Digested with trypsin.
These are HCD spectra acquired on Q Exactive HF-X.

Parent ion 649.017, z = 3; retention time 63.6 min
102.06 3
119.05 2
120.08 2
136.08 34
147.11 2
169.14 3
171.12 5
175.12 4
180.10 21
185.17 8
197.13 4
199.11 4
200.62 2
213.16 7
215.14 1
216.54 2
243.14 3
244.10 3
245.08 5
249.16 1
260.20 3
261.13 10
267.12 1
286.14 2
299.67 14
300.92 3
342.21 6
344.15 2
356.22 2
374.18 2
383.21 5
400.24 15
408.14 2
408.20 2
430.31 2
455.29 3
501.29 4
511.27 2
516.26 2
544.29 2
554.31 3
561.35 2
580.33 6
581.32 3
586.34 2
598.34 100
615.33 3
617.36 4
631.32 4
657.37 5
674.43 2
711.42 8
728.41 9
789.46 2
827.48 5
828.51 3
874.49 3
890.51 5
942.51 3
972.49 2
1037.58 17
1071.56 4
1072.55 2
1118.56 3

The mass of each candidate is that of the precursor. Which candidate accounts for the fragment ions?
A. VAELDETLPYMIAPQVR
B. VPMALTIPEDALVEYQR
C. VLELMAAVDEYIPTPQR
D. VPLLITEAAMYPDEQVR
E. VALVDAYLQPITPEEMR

It is C, VLELMAAVDEYIPTPQR. Count the b and y ions that match: 2 for A, 2 for B, 17 for C, 2 for D and 3 for E.

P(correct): 0.99
Annotated peaks:
* 102.06 = immonium E
* 136.08 = immonium Y
* 171.12 = int AV
* 175.12 = y1
* 185.17 = a2
* 199.11 = int PT
* 200.62 = y3++
* 213.16 = b2
* 215.14 = int LE-CO
* 243.14 = int LE
* 245.08 = int DE
* 286.14 = int AVD
* 299.67 = y5++
* 342.21 = b3
* 344.15 = int VDE
* 356.22 = y6++
* 374.18 = int ELM
* 383.21 = y3-NH3
* 400.24 = y3
* 408.14 = int DEY
* 455.29 = b4
* 501.29 = y4
* 580.33 = y5-H2O
* 586.34 = b5
* 598.34 = y5
* 657.37 = b6
* 711.42 = y6
* 728.41 = b7
* 827.48 = b8
* 874.49 = y7
* 942.51 = b9
* 1118.56 = y9